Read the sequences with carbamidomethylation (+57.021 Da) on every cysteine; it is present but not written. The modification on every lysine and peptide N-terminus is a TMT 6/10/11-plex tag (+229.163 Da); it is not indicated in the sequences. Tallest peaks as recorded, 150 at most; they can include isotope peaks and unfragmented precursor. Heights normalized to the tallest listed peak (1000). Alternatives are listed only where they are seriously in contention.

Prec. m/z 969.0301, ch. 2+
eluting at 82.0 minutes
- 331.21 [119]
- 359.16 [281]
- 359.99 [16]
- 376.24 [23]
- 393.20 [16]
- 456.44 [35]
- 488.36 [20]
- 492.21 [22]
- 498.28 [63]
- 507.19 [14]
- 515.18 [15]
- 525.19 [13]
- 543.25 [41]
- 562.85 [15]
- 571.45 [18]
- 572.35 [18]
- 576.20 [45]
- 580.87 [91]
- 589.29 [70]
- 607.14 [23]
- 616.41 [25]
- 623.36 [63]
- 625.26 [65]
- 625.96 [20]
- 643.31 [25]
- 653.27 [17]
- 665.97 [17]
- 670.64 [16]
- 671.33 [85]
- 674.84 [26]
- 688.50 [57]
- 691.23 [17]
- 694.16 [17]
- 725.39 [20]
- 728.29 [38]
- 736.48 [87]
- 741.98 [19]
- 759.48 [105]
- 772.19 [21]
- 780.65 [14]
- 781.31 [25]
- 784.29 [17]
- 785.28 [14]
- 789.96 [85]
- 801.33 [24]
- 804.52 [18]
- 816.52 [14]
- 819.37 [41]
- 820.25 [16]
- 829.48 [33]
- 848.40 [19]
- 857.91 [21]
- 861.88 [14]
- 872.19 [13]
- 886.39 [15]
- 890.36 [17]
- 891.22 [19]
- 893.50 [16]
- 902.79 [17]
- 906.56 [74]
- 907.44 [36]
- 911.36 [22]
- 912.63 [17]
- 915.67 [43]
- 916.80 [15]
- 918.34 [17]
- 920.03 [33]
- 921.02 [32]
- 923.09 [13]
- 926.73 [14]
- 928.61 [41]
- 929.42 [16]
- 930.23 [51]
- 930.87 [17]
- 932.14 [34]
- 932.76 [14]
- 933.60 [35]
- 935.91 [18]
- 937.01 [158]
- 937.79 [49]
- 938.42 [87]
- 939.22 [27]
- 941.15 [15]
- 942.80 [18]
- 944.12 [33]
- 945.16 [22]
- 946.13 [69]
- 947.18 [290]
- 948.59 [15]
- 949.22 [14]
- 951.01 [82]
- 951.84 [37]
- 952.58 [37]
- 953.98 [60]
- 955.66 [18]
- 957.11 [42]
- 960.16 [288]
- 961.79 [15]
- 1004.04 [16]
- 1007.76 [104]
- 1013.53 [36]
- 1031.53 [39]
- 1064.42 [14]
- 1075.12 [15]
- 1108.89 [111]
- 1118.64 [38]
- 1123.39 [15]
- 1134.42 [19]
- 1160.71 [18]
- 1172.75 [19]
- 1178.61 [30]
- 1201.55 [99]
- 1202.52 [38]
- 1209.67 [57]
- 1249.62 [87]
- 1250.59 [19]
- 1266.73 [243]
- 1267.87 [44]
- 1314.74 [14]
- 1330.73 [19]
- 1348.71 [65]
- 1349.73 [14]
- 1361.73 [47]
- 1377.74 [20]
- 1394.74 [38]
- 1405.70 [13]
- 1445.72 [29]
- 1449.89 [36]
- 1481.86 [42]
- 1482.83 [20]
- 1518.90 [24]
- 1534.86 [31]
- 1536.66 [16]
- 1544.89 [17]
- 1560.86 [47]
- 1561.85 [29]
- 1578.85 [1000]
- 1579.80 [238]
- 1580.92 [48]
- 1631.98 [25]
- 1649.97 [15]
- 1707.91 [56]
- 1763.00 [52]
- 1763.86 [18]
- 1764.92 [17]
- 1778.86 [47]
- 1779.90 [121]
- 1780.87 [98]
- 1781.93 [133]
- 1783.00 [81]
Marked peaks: 331.21 (a1); 359.16 (b1); 359.99 (b1 iso1); 488.36 (y4); 543.25 (b3); 589.29 (y5); 643.31 (a4); 671.33 (b4); 688.50 (y6); 728.29 (b5); 759.48 (y7); 789.96 (y15(2+)); 829.48 (b6); 906.56 (y8); 907.44 (y8 iso1); 960.16 (p-H2O(2+)); 1007.76 (y9); 1013.53 (b8-H2O); 1031.53 (b8); 1178.61 (b9); 1209.67 (y11); 1249.62 (b10); 1250.59 (b10 iso1); 1266.73 (y12); 1267.87 (y12 iso1); 1348.71 (b11); 1349.73 (b11 iso1); 1394.74 (y13); 1449.89 (b12); 1481.86 (y14); 1482.83 (y14 iso1); 1518.90 (b13-H2O); 1560.86 (y15-H2O); 1578.85 (y15); 1579.80 (y15 iso1); 1631.98 (b14-H2O); 1763.00 (b15); 1763.86 (b15 iso1)
Best hit: EPSQGTTTFAVTSILR
Probability correct: 0.99
Other contenders: none close
PTMs: only the fixed ones; Formula: C82[13C]4H142N21[15N]O28; Monoisotopic mass: 1936.0468 Da; Precursor error: -0.6 ppm; Intensity explained: 48%; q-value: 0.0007; From protein: Immunoglobulin heavy constant alpha 1 (IGHA1, P01876); Position in protein: 284-299; Species: Homo sapiens; Observed mass: 1936.046 Da; Specificity: one end was not made by the enzyme

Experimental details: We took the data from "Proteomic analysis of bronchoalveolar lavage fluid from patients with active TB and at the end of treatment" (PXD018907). Species of origin: Homo sapiens. Protease: trypsin. For these measurements the instrument was Orbitrap Fusion Lumos and fragmentation was done by CID. MS2 resolution: low (0.5 m/z tolerance).